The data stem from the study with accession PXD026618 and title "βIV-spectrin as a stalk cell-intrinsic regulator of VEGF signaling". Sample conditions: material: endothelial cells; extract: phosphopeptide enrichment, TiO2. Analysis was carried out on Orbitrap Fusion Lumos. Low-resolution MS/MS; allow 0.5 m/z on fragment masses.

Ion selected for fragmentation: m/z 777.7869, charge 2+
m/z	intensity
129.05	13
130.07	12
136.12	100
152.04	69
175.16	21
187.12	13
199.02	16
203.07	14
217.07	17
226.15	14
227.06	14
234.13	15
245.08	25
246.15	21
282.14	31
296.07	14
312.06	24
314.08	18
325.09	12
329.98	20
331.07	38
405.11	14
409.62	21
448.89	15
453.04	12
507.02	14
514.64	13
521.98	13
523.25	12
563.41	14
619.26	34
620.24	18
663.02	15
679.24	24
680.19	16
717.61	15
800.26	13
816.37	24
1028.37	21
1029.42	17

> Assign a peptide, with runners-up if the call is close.
NFS[Phospho]PDQS[Phospho]PEFAR (confidence 99%)

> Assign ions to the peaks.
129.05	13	?
130.07	12	?
136.12	100	?
152.04	69	?
175.16	21	y1
187.12	13	?
199.02	16	?
203.07	14	?
217.07	17	?
226.15	14	?
227.06	14	?
234.13	15	a2
245.08	25	b2-NH3
246.15	21	?
282.14	31	?
296.07	14	?
312.06	24	?
314.08	18	?
325.09	12	?
329.98	20	?
331.07	38	b3-H3PO4
405.11	14	?
409.62	21	?
448.89	15	?
453.04	12	?
507.02	14	?
514.64	13	?
521.98	13	?
523.25	12	?
563.41	14	?
619.26	34	y5
620.24	18	y5 isotope
663.02	15	?
679.24	24	?
680.19	16	?
717.61	15	?
800.26	13	?
816.37	24	y7-H3PO4
1028.37	21	y9-H3PO4
1029.42	17	?

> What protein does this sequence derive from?
Rho GTPase-activating protein 11A (Arhgap11a, Q80Y19), residues 653 to 664.